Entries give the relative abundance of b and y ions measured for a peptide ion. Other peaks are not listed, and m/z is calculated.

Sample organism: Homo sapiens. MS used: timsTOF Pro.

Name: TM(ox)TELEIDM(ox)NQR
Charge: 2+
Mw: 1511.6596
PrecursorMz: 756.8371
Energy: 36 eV
mzs: [249.090, 303.178, 350.138, 417.220, 479.181, 564.256, 592.265, 679.283, 721.307, 792.367, 834.391, 921.409, 1034.494, 1163.536, 1264.584]
intensities: [53, 27, 33, 31, 41, 6, 37, 100, 29, 23, 21, 26, 37, 16, 25]
annotation: ["b2", "y2", "b3", "y3", "b4", "y4", "b5", "y5", "b6", "y6", "b7", "y7", "y8", "y9", "y10"]

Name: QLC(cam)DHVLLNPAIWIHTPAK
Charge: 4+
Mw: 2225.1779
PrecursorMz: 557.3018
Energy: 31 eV
mzs: [218.150, 315.203, 377.171, 402.181, 416.250, 426.740, 483.282, 547.277, 553.309, 567.327, 595.803, 624.348, 654.266, 666.393, 753.335, 852.473, 866.419, 965.557, 979.503, 1036.594, 1093.546, 1261.636]
intensities: [37, 89, 23, 17, 26, 50, 14, 100, 36, 47, 29, 9, 38, 60, 26, 28, 41, 39, 17, 40, 31, 6]
annotation: ["y2", "y3", "b6^2", "b3", "y4", "y7^2", "y8^2", "b9^2", "y5", "y10^2", "b10^2", "y11^2", "b5", "y6", "b6", "y7", "b7", "y8", "b8", "y9", "b9", "b11"]

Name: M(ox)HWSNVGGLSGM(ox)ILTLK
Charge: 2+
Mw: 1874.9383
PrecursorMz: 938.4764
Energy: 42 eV
mzs: [361.245, 471.181, 558.213, 672.256, 771.324, 828.346, 878.502]
intensities: [100, 15, 59, 78, 78, 63, 34]
annotation: ["y3", "b3", "b4", "b5", "b6", "b7", "y8"]

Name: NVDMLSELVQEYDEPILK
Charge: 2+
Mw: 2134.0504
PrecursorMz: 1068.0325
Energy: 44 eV
mzs: [214.119, 260.197, 329.146, 373.281, 460.186, 470.334, 573.270, 599.376, 660.302, 714.403, 789.345, 877.467, 902.429, 1001.497, 1006.509, 1129.556, 1134.568, 1233.636, 1258.598, 1346.720, 1421.662, 1475.763, 1562.795, 1665.731, 1675.879]
intensities: [31, 56, 100, 33, 72, 86, 93, 87, 44, 41, 43, 48, 53, 20, 40, 17, 36, 42, 8, 29, 7, 34, 7, 17, 18]
annotation: ["b2", "y2", "b3", "y3", "b4", "y4", "b5", "y5", "b6", "y6", "b7", "y7", "b8", "b9", "y8", "b10", "y9", "y10", "b11", "y11", "b12", "y12", "y13", "b14", "y14"]

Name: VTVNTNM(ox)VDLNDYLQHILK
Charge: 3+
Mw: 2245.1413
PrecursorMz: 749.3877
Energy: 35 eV
mzs: [373.281, 414.235, 510.340, 515.282, 515.290, 572.311, 628.854, 629.325, 638.398, 686.367, 735.901, 751.482, 776.361, 809.419, 866.440, 914.546, 916.964, 973.986, 990.456, 1023.520, 1029.573, 1074.044, 1143.616, 1371.727]
intensities: [57, 100, 46, 43, 43, 36, 59, 26, 32, 57, 78, 37, 19, 50, 75, 21, 98, 63, 51, 52, 46, 64, 64, 52]
annotation: ["y3", "b4", "y4", "b5", "y8^2", "y9^2", "y10^2", "b6", "y5", "y11^2", "y12^2", "y6", "b7", "y13^2", "y14^2", "y7", "y15^2", "y16^2", "b9", "y17^2", "y8", "y18^2", "y9", "y11"]

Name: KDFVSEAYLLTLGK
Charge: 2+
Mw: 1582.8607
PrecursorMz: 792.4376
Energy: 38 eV
mzs: [204.134, 244.129, 317.218, 391.198, 418.266, 490.266, 531.350, 577.298, 644.434, 706.341, 777.378, 807.497, 878.535, 940.441, 1007.577, 1053.525, 1094.609, 1166.609, 1193.678, 1267.657, 1340.746, 1380.741, 1455.773]
intensities: [7, 34, 45, 66, 76, 100, 40, 51, 29, 23, 43, 41, 26, 39, 27, 29, 45, 33, 17, 29, 7, 38, 35]
annotation: ["y2", "b2", "y3", "b3", "y4", "b4", "y5", "b5", "y6", "b6", "b7", "y7", "y8", "b8", "y9", "b9", "y10", "b10", "y11", "b11", "y12", "b12", "y13"]

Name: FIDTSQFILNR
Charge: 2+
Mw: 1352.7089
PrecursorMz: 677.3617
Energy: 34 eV
mzs: [261.160, 289.162, 376.187, 402.246, 477.234, 515.330, 564.266, 662.398, 692.325, 790.457, 877.489, 978.537, 1093.564, 1206.648]
intensities: [60, 81, 30, 60, 48, 58, 17, 100, 8, 51, 57, 24, 55, 45]
annotation: ["b2", "y2", "b3", "y3", "b4", "y4", "b5", "y5", "b6", "y6", "y7", "y8", "y9", "y10"]

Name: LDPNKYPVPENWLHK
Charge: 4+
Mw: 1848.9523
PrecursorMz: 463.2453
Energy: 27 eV
mzs: [284.172, 397.256, 440.214, 462.240, 568.309, 697.378, 731.372, 826.421, 923.473]
intensities: [55, 41, 36, 100, 45, 21, 38, 31, 57]
annotation: ["y2", "y3", "b4", "y7^2", "b5", "y5", "b6", "y6", "y7"]